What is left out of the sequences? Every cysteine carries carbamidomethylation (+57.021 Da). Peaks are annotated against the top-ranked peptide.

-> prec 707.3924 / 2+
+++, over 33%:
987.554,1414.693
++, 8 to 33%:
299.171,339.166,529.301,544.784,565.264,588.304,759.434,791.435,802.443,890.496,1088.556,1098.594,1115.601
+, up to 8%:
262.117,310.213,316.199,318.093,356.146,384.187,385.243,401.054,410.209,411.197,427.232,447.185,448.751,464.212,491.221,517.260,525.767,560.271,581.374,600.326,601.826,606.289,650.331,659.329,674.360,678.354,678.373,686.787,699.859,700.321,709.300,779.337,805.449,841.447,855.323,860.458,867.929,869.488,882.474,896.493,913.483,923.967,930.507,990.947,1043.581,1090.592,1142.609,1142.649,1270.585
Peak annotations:
- b3+, 299.171
- int. PVL, 310.213
- int. LITG, 385.243
- b4-NH3+, 410.209
- b4+, 427.232
- y4-NH3+, 447.185
- y4+, 464.212
- y5+, 565.264
- y6+, 678.354
- y7+, 791.435
- y8+, 890.496
- y9+, 987.554
- y10-NH3+, 1098.594
- y10+, 1115.601
Top hit: ANLQPVLITGMEK [firm, 99%]
PTMs: none
Calculated monoisotopic mass: 1412.7697 Da
Error: +0.4 ppm
Share of listed intensity explained: 36%
Bond coverage: 7 of 12
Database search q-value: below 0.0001
Protein match: Thioredoxin reductase (trxB, P0A9P5)
Taxon: Escherichia coli

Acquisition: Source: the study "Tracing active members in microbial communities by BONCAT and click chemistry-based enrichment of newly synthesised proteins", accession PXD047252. Species in the dataset: Saccharomyces cerevisiae and Escherichia coli str. K-12 substr. W3110. Experimental condition: extract: newly synthesised protein eluate (amino acid-blocked streptavidin beads). Protease: trypsin. Spectra were acquired on Bruker Daltonics timsTOF series.